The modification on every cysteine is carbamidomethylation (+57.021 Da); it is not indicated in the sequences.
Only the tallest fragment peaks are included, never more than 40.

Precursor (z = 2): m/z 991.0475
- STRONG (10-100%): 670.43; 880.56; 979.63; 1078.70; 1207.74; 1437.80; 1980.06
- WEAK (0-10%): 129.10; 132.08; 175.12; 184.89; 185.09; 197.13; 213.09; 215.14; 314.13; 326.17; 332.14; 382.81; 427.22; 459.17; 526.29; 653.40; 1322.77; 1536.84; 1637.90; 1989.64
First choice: ITETVDDEVVPLPATLLR - 0.99
Modified residues: none; Error: +1.3 ppm; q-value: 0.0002; Protein's organism: Trichoplusia ni; Neutral mass: 1980.080 Da; Residues whose order the peaks leave open: I1-T2, P11-L12, P13-L17
Annotation:
y1 175.12
y6 670.43
y8 880.56
y9 979.63
y10 1078.70
y11 1207.74
y12 1322.77
y13 1437.80
y14 1536.84
y15 1637.90
b2 215.14
y6-NH3 653.40
b2-H2O 197.13
b3-H2O 326.17
b4-H2O 427.22
b5-H2O 526.29
int. TET-H2O 314.13
int. TET 332.14
int. VDDE 459.17

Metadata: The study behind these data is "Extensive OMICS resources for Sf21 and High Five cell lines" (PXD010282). Species listed for the study: Spodoptera frugiperda and Trichoplusia ni. For digestion, trypsin was used. Where isotope peaks gave a fragment's charge, it was converted to its singly charged m/z.